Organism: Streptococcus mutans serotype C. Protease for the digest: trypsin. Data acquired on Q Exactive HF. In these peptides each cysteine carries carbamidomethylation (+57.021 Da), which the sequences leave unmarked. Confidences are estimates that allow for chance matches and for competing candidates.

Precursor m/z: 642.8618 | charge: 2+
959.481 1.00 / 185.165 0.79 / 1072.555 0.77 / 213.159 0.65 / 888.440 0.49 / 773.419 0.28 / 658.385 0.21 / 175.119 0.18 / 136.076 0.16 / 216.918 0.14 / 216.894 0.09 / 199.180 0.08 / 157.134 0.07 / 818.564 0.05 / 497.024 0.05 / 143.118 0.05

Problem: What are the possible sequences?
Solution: VLIADDQELIR
Chance of being right: 0.99
Not ruled out: none

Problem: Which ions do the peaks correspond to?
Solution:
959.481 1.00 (y8) / 185.165 0.79 (a2) / 1072.555 0.77 (y9) / 213.159 0.65 (b2) / 888.440 0.49 (y7) / 773.419 0.28 (y6) / 658.385 0.21 (y5) / 175.119 0.18 (y1) / 136.076 0.16 (none) / 216.918 0.14 (none) / 216.894 0.09 (none) / 199.180 0.08 (none) / 157.134 0.07 (none) / 818.564 0.05 (none) / 497.024 0.05 (none) / 143.118 0.05 (none)